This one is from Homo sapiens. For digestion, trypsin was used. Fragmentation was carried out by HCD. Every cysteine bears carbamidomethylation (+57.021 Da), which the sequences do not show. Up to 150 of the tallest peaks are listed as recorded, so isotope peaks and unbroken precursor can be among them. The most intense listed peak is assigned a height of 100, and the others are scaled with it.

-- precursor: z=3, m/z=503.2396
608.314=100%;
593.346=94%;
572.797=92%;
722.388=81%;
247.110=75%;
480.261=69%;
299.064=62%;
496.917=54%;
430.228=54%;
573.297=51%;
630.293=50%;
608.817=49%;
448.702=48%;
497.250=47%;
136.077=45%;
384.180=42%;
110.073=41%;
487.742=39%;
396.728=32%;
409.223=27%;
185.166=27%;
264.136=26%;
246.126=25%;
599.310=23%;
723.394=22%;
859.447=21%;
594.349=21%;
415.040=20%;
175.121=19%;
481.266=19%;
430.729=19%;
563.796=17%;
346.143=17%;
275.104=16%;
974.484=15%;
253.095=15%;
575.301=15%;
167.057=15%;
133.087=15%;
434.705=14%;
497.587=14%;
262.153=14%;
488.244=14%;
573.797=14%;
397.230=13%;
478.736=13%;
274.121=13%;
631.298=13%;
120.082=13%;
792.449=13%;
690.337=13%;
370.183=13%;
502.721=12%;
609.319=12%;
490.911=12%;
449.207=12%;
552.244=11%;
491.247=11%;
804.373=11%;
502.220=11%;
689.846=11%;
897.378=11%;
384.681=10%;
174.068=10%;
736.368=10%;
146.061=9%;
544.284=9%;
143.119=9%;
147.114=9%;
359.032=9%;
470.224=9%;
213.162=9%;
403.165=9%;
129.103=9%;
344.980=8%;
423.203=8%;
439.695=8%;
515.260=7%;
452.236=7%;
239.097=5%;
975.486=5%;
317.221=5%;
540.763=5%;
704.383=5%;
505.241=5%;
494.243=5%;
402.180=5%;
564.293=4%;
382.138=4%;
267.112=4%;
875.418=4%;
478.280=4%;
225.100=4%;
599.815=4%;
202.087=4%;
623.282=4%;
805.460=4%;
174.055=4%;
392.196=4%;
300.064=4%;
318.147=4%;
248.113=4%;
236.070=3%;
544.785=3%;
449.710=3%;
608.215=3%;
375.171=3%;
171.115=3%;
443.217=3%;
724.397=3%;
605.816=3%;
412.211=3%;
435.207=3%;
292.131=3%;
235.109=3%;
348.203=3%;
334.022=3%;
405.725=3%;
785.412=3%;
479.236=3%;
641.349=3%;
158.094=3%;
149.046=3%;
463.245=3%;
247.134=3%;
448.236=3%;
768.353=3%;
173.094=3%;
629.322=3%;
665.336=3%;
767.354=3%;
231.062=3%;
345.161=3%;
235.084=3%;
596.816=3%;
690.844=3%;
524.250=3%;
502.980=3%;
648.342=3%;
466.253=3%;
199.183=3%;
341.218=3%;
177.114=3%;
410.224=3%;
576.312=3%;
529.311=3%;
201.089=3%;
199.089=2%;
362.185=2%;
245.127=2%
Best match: QYAGLDHELAFSR as its M+1 isotope
Assignment confidence: good
Monoisotopic mass: 1505.7263 Da
Share of listed intensity explained: 69%
Cleavages seen: 12 of 12
Protein: Sigma non-opioid intracellular receptor 1 (SIGMAR1, Q99720)
Protein positions: 48-60
Precursor neutral mass: 1506.697 Da (M+1 peak)
Order taken from the database: none
Peak assignments: y1 at 175.12, y2 at 262.15, y3 at 409.22, y4 at 480.26, y5 at 593.35, y6 at 722.39, y7 at 859.45, y7²⁺ at 430.23, y8 at 974.48, y8²⁺ at 487.74, y9²⁺ at 544.28, y10²⁺ at 572.80, y11²⁺ at 608.31, y12²⁺ at 689.85, b2 at 292.13, y1-NH3 at 158.09, y2-NH3 at 245.13, y3-NH3 at 392.20, y6-H2O at 704.38, y8-H2O²⁺ at 478.74, y11-H2O²⁺ at 599.31, b2-H2O at 274.12, b2-NH3 at 275.10, b3-H2O at 345.16, b3-NH3 at 346.14, b4-H2O at 402.18, b4-NH3 at 403.17, b5-H2O at 515.26, b6-H2O at 630.29, b7-H2O at 767.35, b7-H2O²⁺ at 384.18, b8-NH3 at 897.38, b8-H2O²⁺ at 448.70, b9-H2O²⁺ at 505.24, b10-H2O²⁺ at 540.76, a2 at 264.14, p-H2O³⁺ at 496.92, int. GL-CO at 143.12, int. GL at 171.12, int. DH-CO at 225.10, int. YA at 235.11, int. DH at 253.10, int. HE at 267.11, int. DHE at 382.14, int. GLDH at 423.20, imm H at 110.07, imm F at 120.08, imm Y at 136.08, b7-H2O²⁺+i at 384.68, y3+i at 410.22, y7²⁺+i at 430.73, b8-H2O²⁺+i at 449.21, b8-H2O²⁺+2i at 449.71, y8-H2O²⁺+i at 479.24, y4+i at 481.27, y8²⁺+i at 488.24, p-H2O³⁺+i at 497.25, p-H2O³⁺+2i at 497.59, y9²⁺+i at 544.79, y10²⁺+i at 573.30, y10²⁺+2i at 573.80, y5+i at 594.35, y11-H2O²⁺+i at 599.82, y11²⁺+i at 608.82, y11²⁺+2i at 609.32, b6-H2O+i at 631.30, y6+i at 723.39, y6+2i at 724.40, b7-H2O+i at 768.35, y8+i at 975.49